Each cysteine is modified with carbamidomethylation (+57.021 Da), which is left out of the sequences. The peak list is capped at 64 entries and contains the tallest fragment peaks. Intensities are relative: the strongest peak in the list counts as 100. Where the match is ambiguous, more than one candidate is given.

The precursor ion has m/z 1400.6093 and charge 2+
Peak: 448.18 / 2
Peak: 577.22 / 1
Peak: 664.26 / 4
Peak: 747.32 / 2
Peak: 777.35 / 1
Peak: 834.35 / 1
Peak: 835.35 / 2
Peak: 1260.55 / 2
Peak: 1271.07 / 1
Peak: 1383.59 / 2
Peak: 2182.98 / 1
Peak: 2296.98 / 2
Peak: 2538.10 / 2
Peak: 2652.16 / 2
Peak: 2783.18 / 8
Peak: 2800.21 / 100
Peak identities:
2800.21 precursor
664.26 y5
448.18 y3
1260.55 b12
747.32 b7
2296.98 y20
834.35 b8
777.35 y6
577.22 y4
Top hit: DSTSLDQSPTDIPVHEDDALSEWNE (confidence 90%)
Modified residues: none
Chemical formula: C117H174N30O50
Bonds covered: 8 of 24
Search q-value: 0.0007
Protein match: Sperm acrosome membrane-associated protein 1 (Spaca1, Q9DA48)
Location: 281-305
Taxon: Mus musculus
Precursor neutral mass: 2799.204 Da
Order not shown by the fragments: D1-L5, D6-Q7, P9-I12, P13-A19, W23-E25

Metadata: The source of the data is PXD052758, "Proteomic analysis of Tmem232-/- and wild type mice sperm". The sample under study is from Mus musculus. Experimental condition: material: sperm from caudal epididymis; time: 8 weeks old; multiplexed genotypes: Tmem232 knockout and wild type. The protease used was trypsin. Instrument used: timsTOF Pro. These are deconvoluted peaks, so an ion of higher charge, the precursor included, can appear at its 1+ m/z.